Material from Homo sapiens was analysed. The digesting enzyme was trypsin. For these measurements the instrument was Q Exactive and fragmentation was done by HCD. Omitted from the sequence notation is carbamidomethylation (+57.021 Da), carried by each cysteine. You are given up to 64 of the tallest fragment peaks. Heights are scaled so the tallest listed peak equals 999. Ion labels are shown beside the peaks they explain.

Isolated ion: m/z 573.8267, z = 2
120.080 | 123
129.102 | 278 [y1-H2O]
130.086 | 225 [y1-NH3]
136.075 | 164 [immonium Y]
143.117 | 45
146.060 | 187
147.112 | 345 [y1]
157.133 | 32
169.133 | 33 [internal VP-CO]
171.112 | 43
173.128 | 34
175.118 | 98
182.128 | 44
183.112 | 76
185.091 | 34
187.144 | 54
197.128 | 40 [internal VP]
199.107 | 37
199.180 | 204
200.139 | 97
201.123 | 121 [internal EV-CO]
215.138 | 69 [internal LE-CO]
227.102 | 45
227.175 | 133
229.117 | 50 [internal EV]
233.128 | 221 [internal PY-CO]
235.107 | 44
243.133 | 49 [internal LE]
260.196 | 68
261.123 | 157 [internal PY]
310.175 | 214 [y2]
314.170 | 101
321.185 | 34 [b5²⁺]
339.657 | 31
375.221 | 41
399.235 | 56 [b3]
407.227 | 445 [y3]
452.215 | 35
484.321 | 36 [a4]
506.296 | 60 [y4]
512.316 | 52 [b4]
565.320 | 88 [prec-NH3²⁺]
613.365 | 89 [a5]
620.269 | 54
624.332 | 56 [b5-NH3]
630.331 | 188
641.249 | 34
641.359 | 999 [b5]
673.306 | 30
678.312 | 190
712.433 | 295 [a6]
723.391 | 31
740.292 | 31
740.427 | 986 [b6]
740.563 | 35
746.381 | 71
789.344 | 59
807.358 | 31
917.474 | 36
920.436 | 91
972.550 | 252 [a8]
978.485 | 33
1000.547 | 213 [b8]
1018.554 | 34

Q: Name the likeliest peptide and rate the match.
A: RLEIEVPYK [very strong]

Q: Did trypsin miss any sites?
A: Missed cleavages: 1; C-terminal to R1.

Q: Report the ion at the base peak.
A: The ion b5 accounts for m/z 641.359: the first 5 residues (RLEIE), charge 1+.

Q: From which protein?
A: Sphingosine-1-phosphate phosphatase 2 (SGPP2, Q8IWX5), residues 366 to 374.